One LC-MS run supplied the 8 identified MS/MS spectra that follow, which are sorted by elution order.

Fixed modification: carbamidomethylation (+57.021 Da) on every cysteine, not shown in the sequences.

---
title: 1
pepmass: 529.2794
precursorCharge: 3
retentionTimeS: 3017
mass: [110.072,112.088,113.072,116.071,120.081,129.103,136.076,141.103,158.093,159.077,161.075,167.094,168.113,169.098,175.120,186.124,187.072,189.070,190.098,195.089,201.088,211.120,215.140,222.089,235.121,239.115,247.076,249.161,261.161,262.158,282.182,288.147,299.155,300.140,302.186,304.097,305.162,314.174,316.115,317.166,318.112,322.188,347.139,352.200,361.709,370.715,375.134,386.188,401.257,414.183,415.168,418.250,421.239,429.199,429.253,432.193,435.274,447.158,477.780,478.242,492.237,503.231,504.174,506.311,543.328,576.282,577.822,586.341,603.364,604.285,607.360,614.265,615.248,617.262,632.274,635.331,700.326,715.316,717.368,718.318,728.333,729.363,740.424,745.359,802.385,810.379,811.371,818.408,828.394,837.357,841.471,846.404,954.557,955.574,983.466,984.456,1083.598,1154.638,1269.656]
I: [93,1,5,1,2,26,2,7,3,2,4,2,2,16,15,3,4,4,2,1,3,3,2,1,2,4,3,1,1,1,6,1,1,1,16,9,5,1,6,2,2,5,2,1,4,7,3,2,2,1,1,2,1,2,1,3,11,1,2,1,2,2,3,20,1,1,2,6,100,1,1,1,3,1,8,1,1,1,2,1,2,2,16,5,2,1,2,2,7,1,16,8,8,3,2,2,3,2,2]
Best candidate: KGMDAELTHPAIFR - 99%
Molecular formula: C70H112N20O20S
Observed mass: 1584.816 Da
Stretches of unproven order: none
Identified fragments: y5 = 603.364; immonium H = 110.072; y4 = 506.311; y7 = 841.471; y5^2 = 302.186; y6 = 740.424; b2-NH3 = 169.098; y1 = 175.120; y3 = 435.274; internal GMD = 304.097; b8 = 846.404; b6 = 632.274; y8 = 954.557; b8-H2O = 828.394; y6^2 = 370.715; internal PAI = 282.182; y5-NH3 = 586.341; internal DAE = 316.115; y2-NH3 = 305.162; y2 = 322.188; b7 = 745.359; internal GM-CO = 161.075; internal GM = 189.070; internal TH = 239.115; internal DA = 187.072; internal TH-CO = 211.120; internal AE = 201.088; y9 = 1083.598; y1-NH3 = 158.093; b4 = 432.193; b6-NH3 = 615.248; b2 = 186.124; internal GMDA = 375.134; internal MD = 247.076; immonium F = 120.081; y13^2 = 729.363; y11 = 1269.656; b5 = 503.231; internal MDA = 318.112; y10 = 1154.638; internal HP = 235.121; internal DA-CO = 159.077; y3-NH3 = 418.250; y8^2 = 477.780; internal LT = 215.140; b3 = 317.166; b9 = 983.466; b9^2 = 492.237; b2-H2O = 168.113; b7-NH3 = 728.333; internal DAEL = 429.199; y10^2 = 577.822; a8 = 818.408; internal AEL = 314.174; y11^2 = 635.331; internal PAIF = 429.253; internal MDAE = 447.158; internal LTH = 352.200; b3-H2O = 299.155; b11^2 = 576.282; y7^2 = 421.239; b4-NH3 = 415.168; b4-H2O = 414.183; internal IF = 261.161; b6-H2O = 614.265; b3-NH3 = 300.140; immonium R-NH3 = 112.088

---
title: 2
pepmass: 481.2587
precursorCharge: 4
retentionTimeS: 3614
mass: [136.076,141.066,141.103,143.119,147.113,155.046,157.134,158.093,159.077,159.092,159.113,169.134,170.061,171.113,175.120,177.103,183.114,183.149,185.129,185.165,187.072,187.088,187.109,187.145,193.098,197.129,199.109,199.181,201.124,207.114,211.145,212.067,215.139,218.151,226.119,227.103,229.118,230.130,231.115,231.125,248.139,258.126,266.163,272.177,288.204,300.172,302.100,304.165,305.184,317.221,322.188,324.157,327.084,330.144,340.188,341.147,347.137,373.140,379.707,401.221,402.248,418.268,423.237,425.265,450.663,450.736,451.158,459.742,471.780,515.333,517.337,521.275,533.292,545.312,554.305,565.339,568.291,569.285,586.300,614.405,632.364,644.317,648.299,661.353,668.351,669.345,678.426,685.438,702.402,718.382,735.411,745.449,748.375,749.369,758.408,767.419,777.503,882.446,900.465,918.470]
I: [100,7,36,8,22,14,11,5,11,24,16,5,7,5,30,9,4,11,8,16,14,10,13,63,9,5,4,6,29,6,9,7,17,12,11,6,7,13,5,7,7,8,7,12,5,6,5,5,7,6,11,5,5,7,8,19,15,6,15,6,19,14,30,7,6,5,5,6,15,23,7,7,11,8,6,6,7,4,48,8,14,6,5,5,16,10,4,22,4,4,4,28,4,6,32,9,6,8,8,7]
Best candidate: KHPEPLESFVPQDLSAK - 99%
Molecular formula: C87H136N22O27
Observed mass: 1921.006 Da
Stretches of unproven order: K1-H2, P3-L6, E7-S8, F9-V10
Identified fragments: y7 = 758.408; y2-NH3 = 201.124; y1 = 147.113; y7^2 = 379.707; y4 = 418.268; y2 = 218.151; y5 = 533.292; b8-H2O = 900.465; b8 = 918.470; b2 = 266.163; y3 = 305.184; b8^2 = 459.742; b8-H2O^2 = 450.736; y6 = 661.353; b6 = 702.402

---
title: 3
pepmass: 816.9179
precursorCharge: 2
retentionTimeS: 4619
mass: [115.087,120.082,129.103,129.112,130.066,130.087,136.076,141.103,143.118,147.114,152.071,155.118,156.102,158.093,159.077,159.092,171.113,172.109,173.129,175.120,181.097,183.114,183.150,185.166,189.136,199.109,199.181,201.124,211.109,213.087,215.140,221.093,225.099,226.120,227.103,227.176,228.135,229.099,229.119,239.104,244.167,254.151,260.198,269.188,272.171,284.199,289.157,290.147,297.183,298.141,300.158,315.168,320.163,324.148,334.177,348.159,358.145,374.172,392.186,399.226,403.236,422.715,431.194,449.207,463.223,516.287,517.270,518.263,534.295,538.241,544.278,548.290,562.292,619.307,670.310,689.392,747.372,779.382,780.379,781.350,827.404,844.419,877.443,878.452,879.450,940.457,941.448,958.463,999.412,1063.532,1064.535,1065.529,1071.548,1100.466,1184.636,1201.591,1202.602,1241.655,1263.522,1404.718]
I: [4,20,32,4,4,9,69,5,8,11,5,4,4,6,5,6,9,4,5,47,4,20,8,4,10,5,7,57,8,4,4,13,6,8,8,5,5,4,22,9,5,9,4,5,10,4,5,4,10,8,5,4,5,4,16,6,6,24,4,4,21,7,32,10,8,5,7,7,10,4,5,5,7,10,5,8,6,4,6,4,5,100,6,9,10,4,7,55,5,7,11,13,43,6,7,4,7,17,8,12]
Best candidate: EVYGLLNPQTDLDR - 99%
Molecular formula: C71H113N19O25
Observed mass: 1631.821 Da
Stretches of unproven order: E1-V2
Identified fragments: y7 = 844.419; immonium Y = 136.076; a2 = 201.124; y8 = 958.463; y1 = 175.120; y9 = 1071.548; b4-H2O = 431.194; b3-H2O = 374.172; b2 = 229.119; y3 = 403.236; y11 = 1241.655; internal YGL = 334.177; internal YG = 221.093; y12 = 1404.718; b4 = 449.207; y5 = 619.307; a5 = 534.295; internal GL = 171.113; internal PQ = 226.120; b2-H2O = 211.109; internal GL-CO = 143.118; y8-NH3 = 941.448; y10 = 1184.636; y4 = 518.263; b5 = 562.292; y7^2 = 422.715; internal LL-CO = 199.181; y6 = 747.372; y1-NH3 = 158.093; internal PQTDLD = 670.310; internal LN = 228.135; y7-NH3 = 827.404; b5-H2O = 544.278; internal LL = 227.176; internal VYG = 320.163; internal GLL = 284.199; y8-H2O = 940.457; y2 = 290.147; b3 = 392.186

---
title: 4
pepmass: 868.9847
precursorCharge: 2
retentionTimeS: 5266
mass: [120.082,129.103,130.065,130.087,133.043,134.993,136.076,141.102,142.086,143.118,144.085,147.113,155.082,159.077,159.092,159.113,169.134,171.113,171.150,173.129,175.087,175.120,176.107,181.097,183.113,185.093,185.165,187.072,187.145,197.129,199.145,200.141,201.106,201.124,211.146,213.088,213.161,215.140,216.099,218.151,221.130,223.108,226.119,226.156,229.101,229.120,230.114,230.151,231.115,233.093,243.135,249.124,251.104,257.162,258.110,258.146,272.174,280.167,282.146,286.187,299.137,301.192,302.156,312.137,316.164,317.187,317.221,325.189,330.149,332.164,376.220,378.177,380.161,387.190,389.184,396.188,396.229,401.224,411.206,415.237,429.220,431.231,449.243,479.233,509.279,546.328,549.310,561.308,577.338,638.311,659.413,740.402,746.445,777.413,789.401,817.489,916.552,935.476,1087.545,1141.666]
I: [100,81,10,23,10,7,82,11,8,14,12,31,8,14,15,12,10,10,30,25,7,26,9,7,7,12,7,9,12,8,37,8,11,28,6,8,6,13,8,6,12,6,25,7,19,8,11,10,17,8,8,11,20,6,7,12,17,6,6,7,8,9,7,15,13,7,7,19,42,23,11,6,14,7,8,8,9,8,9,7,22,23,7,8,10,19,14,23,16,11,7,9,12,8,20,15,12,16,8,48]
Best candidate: VVYSFPQVASIGLTQK - 99%
Molecular formula: C81H129N19O23
Observed mass: 1735.955 Da
Stretches of unproven order: Y3-S4, P6-Q7, G12-L13, T14-Q15
Identified fragments: immonium F = 120.082; immonium Y = 136.076; y1-H2O = 129.103; y11 = 1141.666; b2 = 199.145; y1 = 147.113; a2 = 171.150; y1-NH3 = 130.087; b4-H2O = 431.231; internal SFP = 332.164; y5 = 546.328; internal PQV = 325.189; y8 = 817.489; y2-NH3 = 258.146; y9 = 916.552; y7 = 746.445; y3 = 376.220; internal PQVA = 396.229; y6 = 659.413; b4 = 449.243; y2-H2O = 257.162

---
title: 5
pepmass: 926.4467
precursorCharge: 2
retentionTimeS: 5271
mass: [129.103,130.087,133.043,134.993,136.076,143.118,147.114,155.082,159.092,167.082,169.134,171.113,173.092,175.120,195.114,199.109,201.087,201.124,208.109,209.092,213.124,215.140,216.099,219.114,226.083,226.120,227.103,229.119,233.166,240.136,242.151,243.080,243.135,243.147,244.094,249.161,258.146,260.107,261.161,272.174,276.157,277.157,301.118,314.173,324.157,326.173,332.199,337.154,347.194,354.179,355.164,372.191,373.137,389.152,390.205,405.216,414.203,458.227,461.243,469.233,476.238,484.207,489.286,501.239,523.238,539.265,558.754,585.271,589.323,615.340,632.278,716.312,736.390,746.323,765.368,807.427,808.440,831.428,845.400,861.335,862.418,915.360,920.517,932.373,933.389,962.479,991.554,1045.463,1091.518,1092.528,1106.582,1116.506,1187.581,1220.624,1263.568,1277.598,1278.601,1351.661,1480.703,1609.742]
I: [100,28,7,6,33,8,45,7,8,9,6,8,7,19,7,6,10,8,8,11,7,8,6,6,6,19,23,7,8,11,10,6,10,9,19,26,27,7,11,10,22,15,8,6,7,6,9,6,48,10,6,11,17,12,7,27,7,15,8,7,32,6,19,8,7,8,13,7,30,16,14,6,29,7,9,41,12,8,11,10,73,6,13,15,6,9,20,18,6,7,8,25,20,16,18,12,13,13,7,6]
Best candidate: KNEEMNDAIAFLEAEK - 99%
Molecular formula: C79H126N20O29S
Observed mass: 1850.879 Da
Stretches of unproven order: K1-N2
Identified fragments: y1-H2O = 129.103; y3 = 347.194; y1 = 147.114; y7 = 807.427; y4 = 476.238; y5 = 589.323; y6 = 736.390; y1-NH3 = 130.087; y2-H2O = 258.146; b10 = 1116.506; y2 = 276.157; y9 = 991.554; internal NE = 244.094; b2-NH3 = 226.120; b9 = 1045.463; b11 = 1263.568; internal NEE = 373.137; y11 = 1220.624; y4-H2O = 458.227; b8 = 932.373; b5 = 632.278; y8 = 920.517; y12 = 1351.661; b10^2 = 558.754; internal FL = 261.161; b3 = 372.191; internal LE = 243.135; internal EA = 201.087; b7 = 861.335; b3-H2O = 354.179; internal IAF = 332.199; b2 = 243.147; y10 = 1106.582; b4 = 501.239; internal NDA = 301.118; internal FL-CO = 233.166; internal AFLE = 461.243; internal LE-CO = 215.140; b9^2 = 523.238; b6 = 746.323; internal EA-CO = 173.092; y13 = 1480.703; internal FLE = 390.205; internal NDAI = 414.203; b8-NH3 = 915.360; y14 = 1609.742; b3-NH3 = 355.164; internal NE-CO = 216.099; internal NE-H2O = 226.083; b4-NH3 = 484.207; internal AF = 219.114; internal LEA = 314.173
Another precursor seems to contribute: YIQMEPEVPPEFNMK (2+), giving b2 = 277.157; b3 = 405.216; y4 = 539.265; y6 = 765.368; y7 = 862.418; y10 = 1187.581

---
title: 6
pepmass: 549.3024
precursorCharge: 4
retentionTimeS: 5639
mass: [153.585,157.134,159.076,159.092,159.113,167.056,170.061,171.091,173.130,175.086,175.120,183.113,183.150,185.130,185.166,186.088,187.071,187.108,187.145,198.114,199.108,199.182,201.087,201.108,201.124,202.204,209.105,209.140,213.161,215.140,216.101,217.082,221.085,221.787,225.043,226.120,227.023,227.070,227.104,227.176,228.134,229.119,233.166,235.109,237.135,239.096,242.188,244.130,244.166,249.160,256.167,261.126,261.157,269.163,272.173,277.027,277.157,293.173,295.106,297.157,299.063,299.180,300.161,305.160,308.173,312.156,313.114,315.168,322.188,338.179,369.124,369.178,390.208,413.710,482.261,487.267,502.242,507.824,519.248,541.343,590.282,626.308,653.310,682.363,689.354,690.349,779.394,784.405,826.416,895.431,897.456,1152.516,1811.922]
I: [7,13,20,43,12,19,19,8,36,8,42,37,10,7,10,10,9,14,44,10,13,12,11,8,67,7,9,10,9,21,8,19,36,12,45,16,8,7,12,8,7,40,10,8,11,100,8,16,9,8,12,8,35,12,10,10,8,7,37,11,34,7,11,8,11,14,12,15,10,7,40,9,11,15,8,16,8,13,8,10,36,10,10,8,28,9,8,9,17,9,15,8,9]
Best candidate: LDTLNSLKDALLAHVAEENK - 90%
Molecular formula: C95H160N26O33
Observed mass: 2193.180 Da
Stretches of unproven order: L1-D2, T3-L12, N19-K20
Identified fragments: a2 = 201.124; b2 = 229.119; y5 = 590.282; y2 = 261.157; y6 = 689.354; y7 = 826.416; y2-NH3 = 244.130; y8 = 897.456; y7^2 = 413.710; b3-H2O = 312.156; y3 = 390.208; b6-H2O = 626.308; y4 = 519.248

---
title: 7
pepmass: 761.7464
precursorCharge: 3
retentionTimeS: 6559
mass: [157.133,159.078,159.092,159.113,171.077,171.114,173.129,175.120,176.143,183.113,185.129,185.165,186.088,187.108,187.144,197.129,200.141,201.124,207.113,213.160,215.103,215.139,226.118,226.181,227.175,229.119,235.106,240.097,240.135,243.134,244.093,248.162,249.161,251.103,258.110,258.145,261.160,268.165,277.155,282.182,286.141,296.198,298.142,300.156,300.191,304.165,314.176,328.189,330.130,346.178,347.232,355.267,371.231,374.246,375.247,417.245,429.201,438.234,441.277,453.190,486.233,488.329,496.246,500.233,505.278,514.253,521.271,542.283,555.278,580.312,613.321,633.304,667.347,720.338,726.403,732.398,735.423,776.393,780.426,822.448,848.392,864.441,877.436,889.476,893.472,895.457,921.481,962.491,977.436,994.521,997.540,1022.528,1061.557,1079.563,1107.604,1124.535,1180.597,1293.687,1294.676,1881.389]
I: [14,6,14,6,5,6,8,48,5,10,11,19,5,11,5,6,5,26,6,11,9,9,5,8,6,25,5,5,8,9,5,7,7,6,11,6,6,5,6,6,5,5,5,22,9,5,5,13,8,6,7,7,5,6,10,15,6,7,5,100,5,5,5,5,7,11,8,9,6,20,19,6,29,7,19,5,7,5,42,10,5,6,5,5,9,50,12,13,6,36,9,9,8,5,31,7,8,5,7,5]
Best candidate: LADVDVIYTSVLVDLSYIER - 99%
Molecular formula: C104H167N23O34
Observed mass: 2282.217 Da
Stretches of unproven order: L1-A2, V4-D5, T9-V11
Identified fragments: y7 = 895.457; y1 = 175.120; y6 = 780.426; y8 = 994.521; y9 = 1107.604; y5 = 667.347; b3 = 300.156; y4 = 580.312; b6 = 613.321; b7 = 726.403; y3 = 417.245; a2 = 157.133; internal DVI = 328.189; b5 = 514.253; b2 = 185.129; internal SVL = 300.191; internal DVD = 330.130; internal SVL-H2O = 282.182; internal DVDV = 429.201; y7-H2O = 877.436; y2 = 304.165; b5-H2O = 496.246; b8 = 889.476; internal ADV = 286.141

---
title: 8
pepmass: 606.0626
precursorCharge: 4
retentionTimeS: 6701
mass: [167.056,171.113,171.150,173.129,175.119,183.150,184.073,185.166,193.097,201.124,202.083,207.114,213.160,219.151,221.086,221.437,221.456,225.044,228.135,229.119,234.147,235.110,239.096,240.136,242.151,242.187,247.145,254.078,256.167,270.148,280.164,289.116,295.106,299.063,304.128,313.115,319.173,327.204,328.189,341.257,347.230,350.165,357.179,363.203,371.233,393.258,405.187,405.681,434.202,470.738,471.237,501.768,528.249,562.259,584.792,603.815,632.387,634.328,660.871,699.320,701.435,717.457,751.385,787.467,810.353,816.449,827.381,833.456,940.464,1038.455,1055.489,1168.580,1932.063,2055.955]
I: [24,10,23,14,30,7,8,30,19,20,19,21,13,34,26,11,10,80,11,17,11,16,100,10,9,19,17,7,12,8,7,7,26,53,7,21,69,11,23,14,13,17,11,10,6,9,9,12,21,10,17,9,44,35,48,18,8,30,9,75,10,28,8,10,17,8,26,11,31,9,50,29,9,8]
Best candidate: LKVAGYSNSSFVIDLQHQDGSR - 99%
Molecular formula: C105H165N31O35
Observed mass: 2420.221 Da
Stretches of unproven order: L1-K2, A4-Y6, S7-N8, S10-F11, G20-S21
Identified fragments: y6 = 699.320; y3 = 319.173; y9 = 1055.489; y10^2 = 584.792; y9^2 = 528.249; y5 = 562.259; internal FV-CO = 219.151; y8 = 940.464; y1 = 175.119; y11^2 = 634.328; internal VI-CO = 185.166; y10 = 1168.580; y7 = 827.381; internal VID = 328.189; internal SF-CO = 207.114; y4 = 434.202; internal ID-CO = 201.124; internal SN = 202.083; b2 = 242.187; internal FV = 247.145; y7-NH3 = 810.353; internal ID = 229.119; y6^2 = 350.165; internal SF = 235.110; b3 = 341.257; internal VI = 213.160; y7-NH3^2 = 405.681; internal DLQ = 357.179; b8 = 833.456; internal VAG = 228.135; internal VA = 171.113; y8^2 = 470.738; y7-H2O^2 = 405.187; internal LQ = 242.151; y9-NH3 = 1038.455; internal SN-H2O = 184.073; b6 = 632.387; y13^2 = 751.385; internal SNS = 289.116

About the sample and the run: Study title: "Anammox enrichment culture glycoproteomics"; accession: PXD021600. Species in the dataset: Candidatus Kuenenia stuttgartensis and Candidatus Brocadia sapporoensis. The sample: material: enrichment culture biomass. The protease here was trypsin. How were the spectra acquired? On Q Exactive, using HCD.